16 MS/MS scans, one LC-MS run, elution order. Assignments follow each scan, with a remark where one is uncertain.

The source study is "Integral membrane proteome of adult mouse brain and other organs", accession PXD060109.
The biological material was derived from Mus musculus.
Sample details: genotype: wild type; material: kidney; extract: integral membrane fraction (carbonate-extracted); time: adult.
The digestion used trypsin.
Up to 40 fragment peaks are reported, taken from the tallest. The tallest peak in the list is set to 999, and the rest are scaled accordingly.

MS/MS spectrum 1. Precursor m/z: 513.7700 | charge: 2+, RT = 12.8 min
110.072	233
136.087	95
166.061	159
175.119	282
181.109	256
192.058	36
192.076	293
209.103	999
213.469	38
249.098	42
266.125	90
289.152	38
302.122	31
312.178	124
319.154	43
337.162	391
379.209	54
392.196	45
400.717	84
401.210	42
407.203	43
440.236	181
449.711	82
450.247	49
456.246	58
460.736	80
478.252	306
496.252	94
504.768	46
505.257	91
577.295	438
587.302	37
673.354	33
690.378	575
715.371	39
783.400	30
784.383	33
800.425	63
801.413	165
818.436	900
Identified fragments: 175.119 y1 +R, 312.178 y2 +H, 440.236 y3 +Q, 577.295 y4 +H, 289.152 y4++, 690.378 y5 +L, 818.436 y6 +Q, 478.252 y7++ +H, 209.103 b2 +AH, 337.162 b3 +Q, 450.247 b4 +L, 587.302 b5 +H, 673.354 y5-NH3, 801.413 y6-NH3, 401.210 y6-NH3++, 319.154 b3-H2O, 181.109 a2, 504.768 precursor-H2O++, 505.257 precursor-NH3++, 266.125 int HQ, 379.209 int HQL, 110.072 immonium H
First choice: AHQLHQHR, probability 99%
Formula: C43H67N19O11; Calculated mass: 1025.5267 Da; Cleavage: one end was not made by the enzyme; Order not shown by the fragments: none

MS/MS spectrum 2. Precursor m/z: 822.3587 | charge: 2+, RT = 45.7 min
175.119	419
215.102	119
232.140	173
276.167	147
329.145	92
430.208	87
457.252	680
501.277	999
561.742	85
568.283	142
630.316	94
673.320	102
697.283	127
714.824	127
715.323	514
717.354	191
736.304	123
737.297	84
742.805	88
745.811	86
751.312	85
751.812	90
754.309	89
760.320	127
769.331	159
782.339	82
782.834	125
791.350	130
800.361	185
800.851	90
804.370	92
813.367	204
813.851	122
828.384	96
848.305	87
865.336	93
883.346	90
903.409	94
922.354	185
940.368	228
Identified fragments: -
First choice: no peptide assigned

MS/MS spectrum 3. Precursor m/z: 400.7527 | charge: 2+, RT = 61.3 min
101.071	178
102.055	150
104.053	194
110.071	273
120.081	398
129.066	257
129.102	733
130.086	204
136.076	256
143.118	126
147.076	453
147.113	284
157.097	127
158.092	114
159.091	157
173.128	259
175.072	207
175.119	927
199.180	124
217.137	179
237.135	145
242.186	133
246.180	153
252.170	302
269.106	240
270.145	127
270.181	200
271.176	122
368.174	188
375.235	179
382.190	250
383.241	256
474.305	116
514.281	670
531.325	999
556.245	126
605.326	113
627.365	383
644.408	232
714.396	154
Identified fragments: 175.119 y1 +R, 375.235 y3 +SI, 474.305 y4 +V, 531.325 y5 +G, 644.408 y6 +L, 157.097 b1 +(fo)-K, 270.181 b2 +L, 158.092 y1-NH3, 271.176 y2-NH3, 252.170 b2-H2O, 129.102 a1, 242.186 a2
First choice: (fo)-KLGVSIR, probability 80%; or K(fo)LGVSIR, probability 10%

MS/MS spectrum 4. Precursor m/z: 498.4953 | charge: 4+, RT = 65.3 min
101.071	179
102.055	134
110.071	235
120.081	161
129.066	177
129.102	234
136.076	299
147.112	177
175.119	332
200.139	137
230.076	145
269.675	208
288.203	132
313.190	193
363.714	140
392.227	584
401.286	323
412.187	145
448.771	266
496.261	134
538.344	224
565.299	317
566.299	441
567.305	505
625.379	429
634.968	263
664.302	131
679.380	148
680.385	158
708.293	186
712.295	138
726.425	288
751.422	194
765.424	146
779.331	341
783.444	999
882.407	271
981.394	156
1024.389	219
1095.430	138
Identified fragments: 175.119 y1 +R, 288.203 y2 +L, 401.286 y3 +L, 538.344 y4 +H, 269.675 y4++, 625.379 y5 +S, 313.190 y5++, 726.425 y6 +T, 363.714 y6++, 783.444 y7 +G, 392.227 y7++, 448.771 y8++ +L, 129.066 b2 +AG, 664.302 b6, 779.331 b7 +D, 981.394 b9 +SN(deam), 1095.430 b10 +N, 765.424 y7-H2O, 101.071 a2, 230.076 int N(deam)N, 102.055 immonium E, 110.071 immonium H, 136.076 immonium Y
First choice: AGSRYEDSN(deam)NLGTSHLLR, probability 60%; or AGSRYEDSNN(deam)LGTSHLLR, probability 35%

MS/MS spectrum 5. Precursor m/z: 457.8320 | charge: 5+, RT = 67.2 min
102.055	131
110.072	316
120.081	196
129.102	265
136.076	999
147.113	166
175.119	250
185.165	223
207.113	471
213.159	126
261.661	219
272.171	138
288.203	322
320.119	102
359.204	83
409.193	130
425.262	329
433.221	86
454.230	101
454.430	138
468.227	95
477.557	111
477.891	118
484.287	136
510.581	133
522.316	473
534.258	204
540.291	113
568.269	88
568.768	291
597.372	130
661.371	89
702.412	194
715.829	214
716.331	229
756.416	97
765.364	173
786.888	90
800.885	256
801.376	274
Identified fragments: 175.119 y1 +R, 288.203 y2 +L, 425.262 y3 +H, 522.316 y4 +P, 261.661 y4++, 756.416 y6 +AY, 540.291 y13+++, 409.193 b3 +(fo)-SRH, 715.829 b11++, 477.557 b11+++, 765.364 b12++ +V, 510.581 b12+++, 800.885 b13++ +A, 534.258 b13+++, 454.230 precursor-H2O^5, 454.430 precursor-NH3^5, 102.055 immonium E, 110.072 immonium H, 120.081 immonium F, 136.076 immonium Y, 477.891 b11+++ M+1, 716.331 b11++ M+1
First choice: (fo)-SRHEEHERPPFVAYPHLR, probability 65%; or S(fo)RHEEHERPPFVAYPHLR, probability 5%; or none of these, probability 30%

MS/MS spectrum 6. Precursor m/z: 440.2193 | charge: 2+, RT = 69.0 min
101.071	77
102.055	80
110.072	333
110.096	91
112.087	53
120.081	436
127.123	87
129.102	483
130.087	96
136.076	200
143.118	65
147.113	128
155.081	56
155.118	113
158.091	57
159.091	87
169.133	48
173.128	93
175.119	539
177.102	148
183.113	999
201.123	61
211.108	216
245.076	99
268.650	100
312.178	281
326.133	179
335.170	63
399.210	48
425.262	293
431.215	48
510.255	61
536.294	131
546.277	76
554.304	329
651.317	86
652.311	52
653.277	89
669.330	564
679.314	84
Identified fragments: 175.119 y1 +R, 312.178 y2 +H, 425.262 y3 +I, 554.304 y4 +E, 651.317 y5 +N(-nh3), 326.133 b3 +EVN(-nh3), 158.091 y1-NH3, 536.294 y4-H2O, 268.650 y4-H2O++, 211.108 b2-H2O, 102.055 a1, 201.123 a2, 431.215 precursor-H2O++, 110.072 immonium H, 112.087 immonium R-NH3
First choice: EVN(-nh3)EIHR, probability 75%; or none of these, probability 25%

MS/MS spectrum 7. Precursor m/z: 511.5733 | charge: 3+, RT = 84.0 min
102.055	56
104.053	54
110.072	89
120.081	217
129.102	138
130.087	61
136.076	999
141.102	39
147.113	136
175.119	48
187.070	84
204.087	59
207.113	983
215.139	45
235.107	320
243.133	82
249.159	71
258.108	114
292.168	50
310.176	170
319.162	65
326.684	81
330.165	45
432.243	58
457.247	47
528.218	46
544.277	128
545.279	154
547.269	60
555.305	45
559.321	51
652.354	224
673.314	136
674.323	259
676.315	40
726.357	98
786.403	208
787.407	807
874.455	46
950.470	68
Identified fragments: 147.113 y1 +K, 319.162 y3 +GD, 432.243 y4 +L, 547.269 y5 +D, 676.315 y6 +E, 726.357 b6, 129.102 y1-H2O, 130.087 y1-NH3, 102.055 immonium E, 104.053 immonium M, 110.072 immonium H, 120.081 immonium F
First choice: VVH(cam)AFDMEDLGDK, probability 25%; or (cam)-VVHAFDMEDLGDK, probability 5%; or VVHAFD(cam)MEDLGDK, probability 5%; or none of these, probability 65%

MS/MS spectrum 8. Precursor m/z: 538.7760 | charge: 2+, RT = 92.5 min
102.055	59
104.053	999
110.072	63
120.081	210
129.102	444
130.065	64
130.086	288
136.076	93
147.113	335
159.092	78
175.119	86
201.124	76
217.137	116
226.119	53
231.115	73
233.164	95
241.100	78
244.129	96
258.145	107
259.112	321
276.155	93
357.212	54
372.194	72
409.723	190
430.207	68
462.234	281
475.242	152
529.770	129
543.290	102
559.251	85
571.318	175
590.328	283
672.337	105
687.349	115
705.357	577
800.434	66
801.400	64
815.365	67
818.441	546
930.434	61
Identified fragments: 147.113 y1 +K, 276.155 y2 +E, 462.234 y3 +W, 590.328 y4 +K, 705.357 y5 +D, 818.441 y6 +L, 409.723 y6++, 475.242 y7++ +M, 259.112 b2 +(fo)-VM, 372.194 b3 +L, 801.400 b6 +DKW, 930.434 b7 +E, 129.102 y1-H2O, 130.086 y1-NH3, 258.145 y2-H2O, 687.349 y5-H2O, 800.434 y6-H2O, 241.100 b2-H2O, 231.115 a2, 529.770 precursor-H2O++, 244.129 int DK, 357.212 int LDK, 430.207 int DKW, 543.290 int LDKW, 559.251 int DKWE, 102.055 immonium E, 104.053 immonium M, 159.092 immonium W
First choice: (fo)-VMLDKWEK, probability 80%; or none of these, probability 20%

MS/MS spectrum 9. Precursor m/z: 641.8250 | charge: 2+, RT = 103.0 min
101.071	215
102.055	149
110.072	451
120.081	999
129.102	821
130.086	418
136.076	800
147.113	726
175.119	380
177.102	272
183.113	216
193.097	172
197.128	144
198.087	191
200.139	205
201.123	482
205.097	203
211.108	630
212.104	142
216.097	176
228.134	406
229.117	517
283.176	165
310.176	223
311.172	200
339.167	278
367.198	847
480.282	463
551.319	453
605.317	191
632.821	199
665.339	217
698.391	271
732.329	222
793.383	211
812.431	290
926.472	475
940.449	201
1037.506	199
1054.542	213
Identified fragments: 147.113 y1 +K, 310.176 y2 +Y, 367.198 y3 +G, 480.282 y4 +L, 551.319 y5 +A, 698.391 y6 +F, 812.431 y7 +N, 926.472 y8 +N, 229.117 b2 +(fo)-LS, 732.329 b6, 129.102 y1-H2O, 130.086 y1-NH3, 1037.506 y9-NH3, 211.108 b2-H2O, 339.167 b3-H2O, 201.123 a2, 632.821 precursor-H2O++, 198.087 int SQ-H2O, 216.097 int SQ, 101.071 immonium Q, 120.081 immonium F, 136.076 immonium Y
First choice: (fo)-LSQNNFALGYK, probability 90%
Formula: C58H87N15O18; Calculated mass: 1281.6354 Da; Order not shown by the fragments: L1-S2

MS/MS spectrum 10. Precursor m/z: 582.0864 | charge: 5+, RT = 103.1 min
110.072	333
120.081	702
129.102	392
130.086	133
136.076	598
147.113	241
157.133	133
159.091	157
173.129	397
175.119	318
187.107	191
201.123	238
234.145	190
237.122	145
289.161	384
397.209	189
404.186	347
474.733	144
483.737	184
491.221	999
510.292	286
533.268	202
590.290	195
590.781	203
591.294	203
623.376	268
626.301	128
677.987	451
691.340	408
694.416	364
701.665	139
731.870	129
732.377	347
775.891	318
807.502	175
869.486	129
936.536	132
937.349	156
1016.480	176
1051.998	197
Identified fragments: 175.119 y1 +R, 289.161 y3 +GG, 404.186 y4 +N(deam), 491.221 y5 +S, 590.290 y6 +V, 691.340 y7 +T, 237.122 b7+++, 483.737 b10++ +EGA, 533.268 b11++ +V, 590.781 b12++ +D, 626.301 b13++ +A, 1016.480 b20++, 677.987 b20+++, 1051.998 b21++ +A, 701.665 b21+++, 474.733 b10-H2O++, 173.129 int TV-CO, 187.107 int VS, 201.123 int TV, 110.072 immonium H
First choice: HVDKGTAEGAVDAMLVHGQDAITVSN(deam)GGR, probability 90%
Formula: C120H196N38O44S; Calculated mass: 2905.3988 Da; Order not shown by the fragments: H1-A7, E8-A10, M14-D20

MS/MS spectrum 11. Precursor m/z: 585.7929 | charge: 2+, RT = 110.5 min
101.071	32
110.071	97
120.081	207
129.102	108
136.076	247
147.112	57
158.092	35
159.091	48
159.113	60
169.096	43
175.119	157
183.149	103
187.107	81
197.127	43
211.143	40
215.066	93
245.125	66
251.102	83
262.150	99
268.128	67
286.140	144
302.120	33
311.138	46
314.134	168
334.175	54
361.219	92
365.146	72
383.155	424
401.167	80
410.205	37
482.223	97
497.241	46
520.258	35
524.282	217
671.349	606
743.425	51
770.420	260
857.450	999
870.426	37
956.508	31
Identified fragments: 175.119 y1 +R, 262.150 y2 +S, 361.219 y3 +V, 524.282 y4 +Y, 671.349 y5 +F, 770.420 y6 +V, 857.450 y7 +S, 215.066 b2 +(fo)-DA, 314.134 b3 +V, 401.167 b4 +S, 158.092 y1-NH3, 245.125 y2-NH3, 383.155 b4-H2O, 482.223 b5-H2O, 286.140 a3, 159.113 int VS-CO, 169.096 int VS-H2O, 187.107 int VS, 311.138 int FY, 334.175 int SVF, 410.205 int VFY, 497.241 int SVFY, 120.081 immonium F, 136.076 immonium Y
First choice: (fo)-DAVSVFYVSR, probability 90%
Formula: C53H79N13O17; Calculated mass: 1169.5717 Da; Order not shown by the fragments: D1-A2

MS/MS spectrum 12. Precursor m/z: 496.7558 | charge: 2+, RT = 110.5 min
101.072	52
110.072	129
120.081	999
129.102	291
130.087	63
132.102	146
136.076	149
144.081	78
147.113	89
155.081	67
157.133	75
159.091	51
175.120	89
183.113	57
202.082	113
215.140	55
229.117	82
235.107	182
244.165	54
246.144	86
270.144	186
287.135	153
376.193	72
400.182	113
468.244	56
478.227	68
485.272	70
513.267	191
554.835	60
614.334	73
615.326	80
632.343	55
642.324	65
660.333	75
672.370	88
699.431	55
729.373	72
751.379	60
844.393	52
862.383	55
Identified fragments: 132.102 y1 +L, 246.144 y2 +N, 400.182 b3 +(fo)-KNE, 513.267 b4 +L, 660.333 b5 +F, 229.117 y2-NH3, 642.324 b5-H2O, 129.102 a1, 485.272 a4, 632.343 a5, 202.082 int SN, 235.107 int FS, 120.081 immonium F
First choice: (fo)-KNELFSNL, probability 35%; or K(fo)NELFSNL, probability 10%; or none of these, probability 55%

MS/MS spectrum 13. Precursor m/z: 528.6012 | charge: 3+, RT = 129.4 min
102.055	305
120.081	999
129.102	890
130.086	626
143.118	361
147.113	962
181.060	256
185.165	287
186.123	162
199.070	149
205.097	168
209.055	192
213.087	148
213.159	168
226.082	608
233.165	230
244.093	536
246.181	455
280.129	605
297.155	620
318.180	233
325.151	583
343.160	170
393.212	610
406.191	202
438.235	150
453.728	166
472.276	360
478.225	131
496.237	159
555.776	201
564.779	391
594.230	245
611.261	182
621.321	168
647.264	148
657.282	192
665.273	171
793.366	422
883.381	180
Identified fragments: 147.113 y1 +K, 246.181 y2 +V, 472.276 y4 +PE, 611.261 y5 +D(al), 406.191 y7++ +SL, 564.779 y10++ +FGI, 621.321 y11++ +I, 244.093 b2 +EN, 343.160 b3 +V, 129.102 y1-H2O, 130.086 y1-NH3, 594.230 y5-NH3, 793.366 y7-H2O, 453.728 y8-H2O++, 555.776 y10-H2O++, 226.082 b2-H2O, 325.151 b3-H2O, 438.235 b4-H2O, 102.055 a1, 185.165 int VI-CO, 205.097 int FG, 213.159 int VI, 318.180 int IFG, 120.081 immonium F
First choice: ENVIFGISLDPEVK with an aluminium ion in place of three protons (+23.958 Da); the site is not settled, probability 90%

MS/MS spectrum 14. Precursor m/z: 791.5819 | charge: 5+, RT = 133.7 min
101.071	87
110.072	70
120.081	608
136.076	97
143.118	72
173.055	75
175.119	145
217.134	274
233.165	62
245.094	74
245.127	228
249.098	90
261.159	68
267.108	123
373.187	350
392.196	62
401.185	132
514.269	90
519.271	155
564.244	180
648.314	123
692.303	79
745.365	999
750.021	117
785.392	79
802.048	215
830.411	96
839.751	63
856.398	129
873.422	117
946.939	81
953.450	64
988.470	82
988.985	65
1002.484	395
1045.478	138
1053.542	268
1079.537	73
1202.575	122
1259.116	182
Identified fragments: 175.119 y1 +R, 519.271 y4 +NMV, 648.314 y5 +E, 745.365 y6 +P, 373.187 y6++, 873.422 y7 +Q, 1045.478 y9 +GD, 261.159 b2 +LF, 1002.484 b19++, 750.021 b21+++ +PM(ox), 1202.575 b23++ +VG, 802.048 b23+++, 1259.116 b24++ +I, 839.751 b24+++, 856.398 y7-NH3, 233.165 a2, 173.055 int GD, 217.134 int PF-CO, 245.094 int PM(ox), 245.127 int PF, 392.196 int PFF, 401.185 int GVPM(ox), 514.269 int PM(ox)VGI, 564.244 int PFFGD, 692.303 int PFFGDQ, 101.071 immonium Q, 110.072 immonium H, 120.081 immonium F
First choice: LFVTHGGMNSVMEAVHHGVPM(ox)VGIPFFGDQPENMVR picked at isotope +1, probability 65%; or LFVTHGGMNSVMEAVHHGVP(ox)MVGIPFFGDQPENMVR picked at isotope +1, probability 15%; or none of these, probability 20%

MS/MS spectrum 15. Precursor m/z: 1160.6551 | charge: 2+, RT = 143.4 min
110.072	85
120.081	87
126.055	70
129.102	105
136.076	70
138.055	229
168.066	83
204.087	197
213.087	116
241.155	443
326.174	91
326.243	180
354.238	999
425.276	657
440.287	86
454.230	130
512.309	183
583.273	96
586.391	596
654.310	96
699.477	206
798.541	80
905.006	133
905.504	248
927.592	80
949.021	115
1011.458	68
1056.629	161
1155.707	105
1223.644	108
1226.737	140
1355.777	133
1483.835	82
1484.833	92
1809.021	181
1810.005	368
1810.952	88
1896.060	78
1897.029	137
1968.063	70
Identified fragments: 586.391 y5, 699.477 y6 +L, 798.541 y7 +V, 927.592 y8 +E, 1056.629 y9 +E, 1155.707 y10 +V, 1226.737 y11 +A, 1355.777 y12 +E, 1483.835 y13 +Q, 905.006 y16++ +PDL, 241.155 b2 +(fo)-VL, 354.238 b3 +L, 425.276 b4 +A, 512.309 b5 +S, 129.102 y1-H2O, 326.243 a3, 213.087 int PD, 326.174 int PDL, 440.287 int PTLK, 454.230 int PDLQ, 583.273 int PDLQE, 654.310 int PDLQEA, 905.504 y16++ M+1, 1484.833 y13 M+1
First choice: (fo)-VLLASPDLQEAVEEVLPTLKK, probability 90%
Formula: C105H178N24O34; Calculated mass: 2319.2937 Da; Order not shown by the fragments: V1-L2, P6-L8, P17-K21

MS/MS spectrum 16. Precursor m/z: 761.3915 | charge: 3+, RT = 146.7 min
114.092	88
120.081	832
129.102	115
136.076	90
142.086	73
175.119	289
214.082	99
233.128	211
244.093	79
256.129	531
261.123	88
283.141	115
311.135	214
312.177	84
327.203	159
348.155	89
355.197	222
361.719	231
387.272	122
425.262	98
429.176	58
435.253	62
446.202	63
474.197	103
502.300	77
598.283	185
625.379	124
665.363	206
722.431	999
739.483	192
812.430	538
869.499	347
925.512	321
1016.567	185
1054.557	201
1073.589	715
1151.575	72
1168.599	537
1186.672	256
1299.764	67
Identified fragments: 175.119 y1 +R, 312.177 y2 +H, 425.262 y3 +I, 625.379 y5 +SI, 722.431 y6 +P, 361.719 y6++, 869.499 y7 +F, 435.253 y7++, 1016.567 y8 +F, 1073.589 y9 +G, 1186.672 y10 +L, 1299.764 y11 +L, 214.082 b2 +(fo)-AN, 311.135 b3 +P, 474.197 b4 +Y, 283.141 a3, 446.202 a4, 233.128 int PY-CO, 261.123 int PY, 348.155 int PYS, 120.081 immonium F, 136.076 immonium Y
First choice: (fo)-ANPYSSFSTLLGFFPSIIHR, probability 85%; or none of these, probability 15%
Formula: C108H156N26O29; Calculated mass: 2281.1532 Da; Order not shown by the fragments: A1-N2, S5-T9, S16-I17